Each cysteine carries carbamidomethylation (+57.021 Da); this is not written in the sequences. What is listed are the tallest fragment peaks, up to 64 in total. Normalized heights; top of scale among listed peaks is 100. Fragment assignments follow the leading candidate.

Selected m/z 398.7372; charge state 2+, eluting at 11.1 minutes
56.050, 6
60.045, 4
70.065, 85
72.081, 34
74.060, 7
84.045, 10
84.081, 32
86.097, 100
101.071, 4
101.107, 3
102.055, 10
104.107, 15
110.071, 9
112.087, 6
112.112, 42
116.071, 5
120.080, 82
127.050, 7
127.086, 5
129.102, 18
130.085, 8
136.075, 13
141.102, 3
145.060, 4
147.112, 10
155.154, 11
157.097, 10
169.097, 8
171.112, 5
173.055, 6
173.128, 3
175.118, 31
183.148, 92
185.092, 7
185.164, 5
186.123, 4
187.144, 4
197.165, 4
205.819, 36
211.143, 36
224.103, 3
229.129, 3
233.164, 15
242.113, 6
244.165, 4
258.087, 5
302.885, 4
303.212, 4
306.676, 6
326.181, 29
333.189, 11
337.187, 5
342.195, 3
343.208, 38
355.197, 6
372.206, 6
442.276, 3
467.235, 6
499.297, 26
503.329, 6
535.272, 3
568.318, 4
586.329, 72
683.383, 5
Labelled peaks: -
Candidate: no peptide assigned
Neutral mass: 795.460 Da

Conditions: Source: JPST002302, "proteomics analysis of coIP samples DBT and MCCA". Species sampled: Mus musculus. Conditions of this sample: genotype: wild type; treatment: anti-MCCA antibody pull-down. Protein digestion was performed with trypsin. MS/MS on Q Exactive, fragmentation by HCD.